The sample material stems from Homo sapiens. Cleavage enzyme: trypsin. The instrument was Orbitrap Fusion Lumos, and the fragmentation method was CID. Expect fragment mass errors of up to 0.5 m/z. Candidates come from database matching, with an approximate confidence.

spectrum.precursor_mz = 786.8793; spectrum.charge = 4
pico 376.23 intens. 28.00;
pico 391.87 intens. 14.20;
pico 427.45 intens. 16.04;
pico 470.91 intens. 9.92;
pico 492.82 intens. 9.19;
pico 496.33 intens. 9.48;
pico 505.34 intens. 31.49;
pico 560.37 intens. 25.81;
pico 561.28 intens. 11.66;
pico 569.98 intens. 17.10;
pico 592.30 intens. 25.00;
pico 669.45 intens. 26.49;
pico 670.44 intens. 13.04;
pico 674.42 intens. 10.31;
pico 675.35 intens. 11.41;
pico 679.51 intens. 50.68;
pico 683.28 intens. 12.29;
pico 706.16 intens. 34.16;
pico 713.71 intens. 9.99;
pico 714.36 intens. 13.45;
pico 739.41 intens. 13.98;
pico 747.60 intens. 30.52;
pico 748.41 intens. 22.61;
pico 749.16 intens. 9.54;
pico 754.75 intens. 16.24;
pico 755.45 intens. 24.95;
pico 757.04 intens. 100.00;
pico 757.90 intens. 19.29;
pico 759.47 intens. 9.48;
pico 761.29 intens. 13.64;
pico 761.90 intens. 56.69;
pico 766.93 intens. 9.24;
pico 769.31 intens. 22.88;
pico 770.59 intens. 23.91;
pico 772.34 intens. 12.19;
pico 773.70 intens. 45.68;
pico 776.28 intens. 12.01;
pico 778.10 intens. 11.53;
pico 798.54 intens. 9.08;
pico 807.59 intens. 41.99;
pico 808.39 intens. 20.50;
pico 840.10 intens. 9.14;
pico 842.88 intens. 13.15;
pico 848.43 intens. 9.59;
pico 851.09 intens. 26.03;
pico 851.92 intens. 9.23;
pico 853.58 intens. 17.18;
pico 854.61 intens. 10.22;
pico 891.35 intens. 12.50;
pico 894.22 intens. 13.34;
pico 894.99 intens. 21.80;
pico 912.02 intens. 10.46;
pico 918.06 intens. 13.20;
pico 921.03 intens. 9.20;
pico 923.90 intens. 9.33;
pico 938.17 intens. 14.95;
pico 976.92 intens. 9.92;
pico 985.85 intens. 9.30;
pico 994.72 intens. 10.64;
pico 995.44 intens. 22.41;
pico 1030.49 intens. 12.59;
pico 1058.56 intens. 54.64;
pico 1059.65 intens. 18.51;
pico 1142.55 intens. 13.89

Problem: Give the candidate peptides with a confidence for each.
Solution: [TMT6plex]-LAALALASSENSSSTPEEC[Carbamidomethyl]EEM[Oxidation]SEK[TMT6plex]
Probability: 99%

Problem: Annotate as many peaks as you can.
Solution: 376.23 y1 | 505.34 y2 | 592.30 y3 | 669.45 b5 | 670.44 b5 isotope | 679.51 b12²⁺ | 739.41 y4 | 757.04 y10²⁺ | 807.59 y11²⁺ | 851.09 y12²⁺ | 853.58 b7 | 854.61 b7 isotope | 938.17 y14²⁺

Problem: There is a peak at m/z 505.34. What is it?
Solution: m/z 505.34 is y2: the last 2 residues (EK), charge 1+.

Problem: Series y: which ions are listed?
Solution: y1, y2, y3, y4, y10, y11, y12 and y14.

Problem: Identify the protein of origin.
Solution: Nucleolar protein 56 (NOP56, O00567), residues 454 to 478.